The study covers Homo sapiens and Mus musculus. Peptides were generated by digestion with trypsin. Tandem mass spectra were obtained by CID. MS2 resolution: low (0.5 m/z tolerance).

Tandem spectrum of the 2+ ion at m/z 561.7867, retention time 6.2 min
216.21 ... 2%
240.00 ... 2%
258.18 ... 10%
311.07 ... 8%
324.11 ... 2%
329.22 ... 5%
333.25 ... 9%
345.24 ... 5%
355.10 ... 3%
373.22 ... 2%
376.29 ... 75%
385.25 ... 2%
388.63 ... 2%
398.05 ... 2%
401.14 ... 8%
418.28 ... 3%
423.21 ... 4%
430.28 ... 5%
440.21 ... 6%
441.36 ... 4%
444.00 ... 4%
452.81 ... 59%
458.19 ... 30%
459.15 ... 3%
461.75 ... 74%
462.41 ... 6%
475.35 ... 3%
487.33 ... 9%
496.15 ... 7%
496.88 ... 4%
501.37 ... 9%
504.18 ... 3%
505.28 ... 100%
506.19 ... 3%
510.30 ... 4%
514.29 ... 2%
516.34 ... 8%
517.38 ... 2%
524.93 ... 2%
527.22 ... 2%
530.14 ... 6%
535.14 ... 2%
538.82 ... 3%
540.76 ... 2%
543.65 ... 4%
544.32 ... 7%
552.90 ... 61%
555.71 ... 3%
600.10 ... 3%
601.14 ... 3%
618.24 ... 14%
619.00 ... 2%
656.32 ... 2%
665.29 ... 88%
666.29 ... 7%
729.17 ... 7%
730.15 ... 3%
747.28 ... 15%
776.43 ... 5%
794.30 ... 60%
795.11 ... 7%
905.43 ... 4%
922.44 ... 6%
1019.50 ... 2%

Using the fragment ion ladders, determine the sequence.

Neutral precursor mass: 1121.559 Da, from m/z 561.7867 at charge 2+.

y series, C-terminal residue first, counted from water plus a proton (19.018):
y1 376.29: +357.27 = K(+229.16)
y2 505.28: +128.99 = E
y3 665.29: +160.01 = C(+57.02)
y4 794.30: +129.01 = E
y5 922.44: +128.14 = Q
From: last y ion; to: whole peptide (MH+); difference: 200.13 = a gap that fits A + E, or L/I + S, or T + V (order open)

b ions: N-terminus first, starting mass one proton (1.007):
b 329.22: +328.21 = a stretch that the mass alone does not identify
b 458.19: +128.97 = E
b 618.24: +160.05 = C(+57.02)
b 747.28: +129.04 = E
MH+ minus water minus the last b ion: 357.28 = K(+229.16)

The steps fix [200.13 Da]QEC[+57.0215]EK[+229.1629], where a mass stands for residues that they leave open.

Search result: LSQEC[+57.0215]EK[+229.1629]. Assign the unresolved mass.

200.13 = LS (calculated 200.116)
The whole peptide comes to 1121.559 Da, against 1121.559 measured.

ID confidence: 99%
Marked peaks: 376.29 is y1, 505.28 is y2, 665.29 is y3, 794.30 is y4, 922.44 is y5, 461.75 is y5^2, 329.22 is b3, 458.19 is b4, 618.24 is b5, 747.28 is b6, 487.33 is y2-H2O, 776.43 is y4-H2O, 905.43 is y5-NH3, 452.81 is y5-H2O^2, 311.07 is b3-H2O, 440.21 is b4-H2O, 601.14 is b5-NH3, 729.17 is b6-H2O, 552.90 is p-H2O^2, 459.15 is b4 M+1, 506.19 is y2 M+1, 666.29 is y3 M+1, 795.11 is y4 M+1